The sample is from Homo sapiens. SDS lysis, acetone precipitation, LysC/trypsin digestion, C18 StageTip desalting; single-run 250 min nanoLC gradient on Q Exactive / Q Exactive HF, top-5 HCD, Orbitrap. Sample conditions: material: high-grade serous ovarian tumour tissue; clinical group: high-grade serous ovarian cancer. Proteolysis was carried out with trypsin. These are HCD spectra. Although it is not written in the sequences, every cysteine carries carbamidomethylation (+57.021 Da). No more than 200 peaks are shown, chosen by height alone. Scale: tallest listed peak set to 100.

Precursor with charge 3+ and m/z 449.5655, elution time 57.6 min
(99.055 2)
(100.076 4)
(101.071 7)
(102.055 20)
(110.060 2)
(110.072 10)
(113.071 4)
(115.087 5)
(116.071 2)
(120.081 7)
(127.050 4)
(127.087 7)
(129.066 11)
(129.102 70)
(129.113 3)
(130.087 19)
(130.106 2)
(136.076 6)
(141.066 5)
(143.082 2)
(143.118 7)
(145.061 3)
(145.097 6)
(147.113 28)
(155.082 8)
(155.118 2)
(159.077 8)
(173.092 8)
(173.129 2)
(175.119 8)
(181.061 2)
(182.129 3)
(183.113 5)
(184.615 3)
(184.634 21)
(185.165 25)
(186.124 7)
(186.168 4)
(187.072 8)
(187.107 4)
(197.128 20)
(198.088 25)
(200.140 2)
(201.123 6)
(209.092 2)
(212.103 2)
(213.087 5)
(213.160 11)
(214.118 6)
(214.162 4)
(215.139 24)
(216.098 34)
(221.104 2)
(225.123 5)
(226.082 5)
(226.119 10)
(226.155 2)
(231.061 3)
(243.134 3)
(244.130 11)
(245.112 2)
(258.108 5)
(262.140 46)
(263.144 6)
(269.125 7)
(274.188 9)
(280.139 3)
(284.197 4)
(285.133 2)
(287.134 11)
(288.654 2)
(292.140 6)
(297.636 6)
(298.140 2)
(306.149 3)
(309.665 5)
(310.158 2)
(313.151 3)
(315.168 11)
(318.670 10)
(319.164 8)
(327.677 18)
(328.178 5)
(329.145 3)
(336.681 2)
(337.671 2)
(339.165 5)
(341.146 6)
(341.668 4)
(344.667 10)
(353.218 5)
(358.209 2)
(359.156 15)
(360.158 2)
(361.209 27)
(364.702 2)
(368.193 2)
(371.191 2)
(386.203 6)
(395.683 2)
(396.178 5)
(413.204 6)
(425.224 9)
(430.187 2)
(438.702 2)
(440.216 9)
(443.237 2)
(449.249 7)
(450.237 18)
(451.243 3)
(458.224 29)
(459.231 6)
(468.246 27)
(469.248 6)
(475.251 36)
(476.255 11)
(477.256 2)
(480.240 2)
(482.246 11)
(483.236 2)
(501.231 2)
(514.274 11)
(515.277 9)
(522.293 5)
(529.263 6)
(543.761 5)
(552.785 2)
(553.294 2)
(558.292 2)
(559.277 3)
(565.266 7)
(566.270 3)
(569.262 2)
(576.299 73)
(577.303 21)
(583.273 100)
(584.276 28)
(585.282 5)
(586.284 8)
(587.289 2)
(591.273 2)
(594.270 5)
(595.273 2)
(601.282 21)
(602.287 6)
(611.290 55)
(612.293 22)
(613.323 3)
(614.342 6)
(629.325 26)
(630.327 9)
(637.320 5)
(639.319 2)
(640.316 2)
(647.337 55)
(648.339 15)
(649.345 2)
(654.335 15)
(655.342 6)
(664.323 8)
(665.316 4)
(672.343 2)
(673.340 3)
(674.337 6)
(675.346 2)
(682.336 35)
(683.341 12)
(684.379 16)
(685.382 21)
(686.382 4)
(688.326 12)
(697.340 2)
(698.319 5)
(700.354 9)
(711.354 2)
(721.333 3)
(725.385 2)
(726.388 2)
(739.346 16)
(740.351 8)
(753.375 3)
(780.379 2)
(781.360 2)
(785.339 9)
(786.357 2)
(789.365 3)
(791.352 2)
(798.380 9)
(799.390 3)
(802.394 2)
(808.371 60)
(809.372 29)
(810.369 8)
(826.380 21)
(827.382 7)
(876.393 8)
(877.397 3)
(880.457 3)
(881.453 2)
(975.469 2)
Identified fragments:
y1: 147.113
y2: 262.140
y3: 361.209
y4: 475.251
y5: 576.299
y5 2+: 288.654
y6: 647.337
y10 2+: 552.785
b2: 243.134
b5: 601.282
b6: 700.354
b7 2+: 386.203
y1-H2O: 129.102
y1-NH3: 130.087
y2-H2O: 244.130
y2-NH3: 245.112
y4-NH3: 458.224
y5-H2O: 558.292
y5-NH3: 559.277
y5-NH3 2+: 280.139
y6-H2O: 629.325
y6-H2O 2+: 315.168
y7-H2O 2+: 364.702
b2-H2O: 225.123
b3-H2O: 353.218
b4-H2O: 468.246
b5-H2O: 583.273
b5-H2O 2+: 292.140
b6-H2O: 682.336
b7-H2O: 753.375
a1: 102.055
a2: 215.139
internal AT-CO: 145.097
internal AT-H2O: 155.082
internal AT: 173.092
internal NV-CO: 186.124
internal TN-H2O: 198.088
internal NV: 214.118
internal TN: 216.098
internal DD: 231.061
internal ATN-H2O: 269.125
internal ATN: 287.134
internal NVD: 329.145
internal KDD: 359.156
y1-H2O M+1: 130.106
y2 M+1: 263.144
internal KDD M+1: 360.158
y4-NH3 M+1: 459.231
b4-H2O M+1: 469.248
y4 M+1: 476.255
y4 M+2: 477.256
y5 M+1: 577.303
b5-H2O M+1: 584.276
b5-H2O M+2: 585.282
b5 M+1: 602.287
y6-H2O M+1: 630.327
y6 M+1: 648.339
y6 M+2: 649.345
b6-H2O M+1: 683.341
Top candidate: EIKDDVATNVDK
Confidence: near certain
Mods: none
Calculated monoisotopic mass: 1345.6725 Da
Share of listed intensity explained: 51%
Cleavages seen: 8 of 11
Precursor neutral mass: 1345.675 Da
Order taken from the database: E1-I2, K3-D5